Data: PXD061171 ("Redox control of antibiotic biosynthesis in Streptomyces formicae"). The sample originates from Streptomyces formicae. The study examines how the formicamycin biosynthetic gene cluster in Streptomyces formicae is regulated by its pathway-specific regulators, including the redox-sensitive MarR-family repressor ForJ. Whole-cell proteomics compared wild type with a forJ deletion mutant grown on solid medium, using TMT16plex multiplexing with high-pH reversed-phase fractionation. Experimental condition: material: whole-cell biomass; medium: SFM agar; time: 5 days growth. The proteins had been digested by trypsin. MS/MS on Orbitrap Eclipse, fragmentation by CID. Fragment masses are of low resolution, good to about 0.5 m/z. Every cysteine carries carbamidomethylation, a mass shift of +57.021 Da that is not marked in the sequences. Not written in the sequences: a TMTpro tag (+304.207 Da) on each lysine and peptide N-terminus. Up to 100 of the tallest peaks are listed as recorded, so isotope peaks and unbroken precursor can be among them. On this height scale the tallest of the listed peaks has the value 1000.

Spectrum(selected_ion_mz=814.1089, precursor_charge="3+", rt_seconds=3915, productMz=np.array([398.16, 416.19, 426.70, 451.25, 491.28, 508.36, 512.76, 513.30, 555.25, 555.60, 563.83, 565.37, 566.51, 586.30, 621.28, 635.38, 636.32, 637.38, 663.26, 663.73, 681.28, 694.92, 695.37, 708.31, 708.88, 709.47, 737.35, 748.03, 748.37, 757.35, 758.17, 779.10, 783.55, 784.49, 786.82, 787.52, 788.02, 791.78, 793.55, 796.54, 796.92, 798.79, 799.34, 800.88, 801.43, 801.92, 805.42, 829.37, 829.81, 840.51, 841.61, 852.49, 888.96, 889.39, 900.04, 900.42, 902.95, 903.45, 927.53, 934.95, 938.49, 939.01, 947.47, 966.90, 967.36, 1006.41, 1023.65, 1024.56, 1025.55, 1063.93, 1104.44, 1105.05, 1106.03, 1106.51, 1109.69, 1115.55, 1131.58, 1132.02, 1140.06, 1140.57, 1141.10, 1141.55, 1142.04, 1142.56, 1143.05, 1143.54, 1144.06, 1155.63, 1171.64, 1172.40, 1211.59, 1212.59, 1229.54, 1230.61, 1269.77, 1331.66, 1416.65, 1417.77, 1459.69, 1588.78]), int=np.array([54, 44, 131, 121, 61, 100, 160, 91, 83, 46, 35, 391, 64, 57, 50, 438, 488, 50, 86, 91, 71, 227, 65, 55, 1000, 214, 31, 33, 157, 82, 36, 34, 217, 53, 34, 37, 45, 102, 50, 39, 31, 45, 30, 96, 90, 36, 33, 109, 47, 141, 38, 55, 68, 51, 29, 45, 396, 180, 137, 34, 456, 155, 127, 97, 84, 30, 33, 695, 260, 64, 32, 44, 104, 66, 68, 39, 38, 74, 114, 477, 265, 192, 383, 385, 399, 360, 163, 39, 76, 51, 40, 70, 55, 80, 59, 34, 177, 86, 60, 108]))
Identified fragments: 451.25 -> y_1 +K, 508.36 -> y_2 +G, 565.37 -> y_3 +G, 636.32 -> y_4 +A, 783.55 -> y_5 +F, 840.51 -> y_6 +G, 927.53 -> y_7 +S, 1024.56 -> y_8 +P, 512.76 -> y_8^2, 1171.64 -> y_9 +F, 586.30 -> y_9^2, 1331.66 -> y_10 +C, 1459.69 -> y_12 +GA, 1588.78 -> y_13 +E, 426.70 -> b_2^2 +KD, 1109.69 -> b_5 +EGA, 555.25 -> b_5^2, 1269.77 -> b_6 +C, 635.38 -> b_6^2, 1416.65 -> b_7 +F, 708.88 -> b_7^2, 757.35 -> b_8^2 +P, 800.88 -> b_9^2 +S, 829.37 -> b_10^2 +G, 902.95 -> b_11^2 +F, 938.49 -> b_12^2 +A, 966.90 -> b_13^2 +G, 748.37 -> b_8-H2O^2, 709.47 -> a_1, 566.51 -> y_3 isotope, 637.38 -> y_4 isotope, 784.49 -> y_5 isotope, 841.61 -> y_6 isotope, 1025.55 -> y_8 isotope, 1417.77 -> b_7 isotope
Peptide: KDEGACFPSGFAGGK
Estimated confidence: 99%
Not ruled out: none in contention
Modified residues: only the fixed ones
Molecular formula: C90[13C]21H173N21[15N]6O31S
Precursor error: +0.4 ppm
Intensity explained: 53%
Bonds covered: 12 of 14
Precursor neutral mass: 2439.305 Da